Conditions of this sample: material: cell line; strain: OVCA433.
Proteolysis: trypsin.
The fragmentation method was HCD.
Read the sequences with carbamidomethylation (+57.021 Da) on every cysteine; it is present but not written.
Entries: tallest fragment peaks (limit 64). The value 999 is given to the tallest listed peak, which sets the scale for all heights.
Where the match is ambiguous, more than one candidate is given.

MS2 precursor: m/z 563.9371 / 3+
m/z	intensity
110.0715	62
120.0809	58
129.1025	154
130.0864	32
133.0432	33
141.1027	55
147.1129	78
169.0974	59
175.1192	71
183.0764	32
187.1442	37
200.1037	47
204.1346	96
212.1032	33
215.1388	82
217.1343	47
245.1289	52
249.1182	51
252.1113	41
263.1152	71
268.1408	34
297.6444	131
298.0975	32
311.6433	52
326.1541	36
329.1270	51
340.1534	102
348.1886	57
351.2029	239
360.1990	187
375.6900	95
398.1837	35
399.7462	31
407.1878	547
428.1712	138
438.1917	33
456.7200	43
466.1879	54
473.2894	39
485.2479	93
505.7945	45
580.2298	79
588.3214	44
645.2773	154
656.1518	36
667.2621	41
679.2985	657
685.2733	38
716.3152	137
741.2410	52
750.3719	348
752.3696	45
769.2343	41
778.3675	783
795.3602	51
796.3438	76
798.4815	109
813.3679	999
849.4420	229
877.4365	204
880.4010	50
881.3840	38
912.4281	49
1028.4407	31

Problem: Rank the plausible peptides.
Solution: {"(pyro)-QRCPPGVVPACHNSK": "99%"}

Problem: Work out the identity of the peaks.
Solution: 147.1129 (y1 +K), 348.1886 (y3 +NS), 485.2479 (y4 +H), 645.2773 (y5 +C), 716.3152 (y6 +A), 813.3679 (y7 +P), 407.1878 (y7^2), 912.4281 (y8 +V), 456.7200 (y8^2), 268.1408 (b2 +(pyro)-QR), 428.1712 (b3 +C), 263.1152 (b4^2 +P), 311.6433 (b5^2 +P), 679.2985 (b6 +G), 340.1534 (b6^2), 778.3675 (b7 +V), 877.4365 (b8 +V), 129.1025 (y1-18), 130.0864 (y1-17), 795.3602 (y7-18), 796.3438 (y7-17), 398.1837 (y7-18^2), 750.3719 (a7), 849.4420 (a8), 141.1027 (int PA-28), 169.0974 (int PA), 252.1113 (int HN), 298.0975 (int CH), 329.1270 (int PAC), 351.2029 (int PPGV), 466.1879 (int PACH), 580.2298 (int PACHN), 667.2621 (int PACHNS), 110.0715 (immonium H), 133.0432 (immonium C(cam))

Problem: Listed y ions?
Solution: y1, y3, y4, y5, y6, y7 and y8.

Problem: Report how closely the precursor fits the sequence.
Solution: The calculated value is m/z 563.9365, and the resulting error is +1.1 ppm.